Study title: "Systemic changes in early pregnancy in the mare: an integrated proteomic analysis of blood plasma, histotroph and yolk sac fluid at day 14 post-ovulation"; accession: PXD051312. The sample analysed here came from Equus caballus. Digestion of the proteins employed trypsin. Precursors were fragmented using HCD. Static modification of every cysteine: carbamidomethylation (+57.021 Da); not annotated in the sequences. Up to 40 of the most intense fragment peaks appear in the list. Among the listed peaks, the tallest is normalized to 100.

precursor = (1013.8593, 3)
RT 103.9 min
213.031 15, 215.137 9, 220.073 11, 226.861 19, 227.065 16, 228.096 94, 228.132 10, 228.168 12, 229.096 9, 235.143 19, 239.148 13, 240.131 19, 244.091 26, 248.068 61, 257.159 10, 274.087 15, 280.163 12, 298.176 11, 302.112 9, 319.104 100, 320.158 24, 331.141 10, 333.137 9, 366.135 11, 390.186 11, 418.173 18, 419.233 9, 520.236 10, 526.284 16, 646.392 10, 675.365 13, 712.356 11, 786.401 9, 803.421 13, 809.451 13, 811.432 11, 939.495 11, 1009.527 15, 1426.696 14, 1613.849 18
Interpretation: SCAVAEYGVYVKVPSILDWVQKTIAEN
Conf.: 90%
Modified residues: only the fixed ones
Elemental formula: C138H215N33O42S
Theoretical neutral mass: 3038.5423 Da
Explained intensity: 49%
Bonds covered: 7 of 26
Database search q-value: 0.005
Source protein: Haptoglobin (LOC100067869, F6XWM5)
Position in protein: 340-366
Species: Equus caballus
Neutral mass: 3038.556 Da
Stretches of unproven order: S1-C2, A5-V13, P14-V20, K22-I24, A25-N27
Ions assigned: 333.137 (y3) | 675.365 (y6) | 803.421 (y7) | 1613.849 (y14) | 248.068 (b2) | 319.104 (b3) | 418.173 (b4) | 1426.696 (b13) | 244.091 (y2-H2O) | 786.401 (y7-NH3) | 220.073 (a2) | 280.163 (int(PSI-H2O)) | 298.176 (int(PSI)) | 320.158 (int(YGV)) | 331.141 (int(CAV)) | 526.284 (int(PSILD))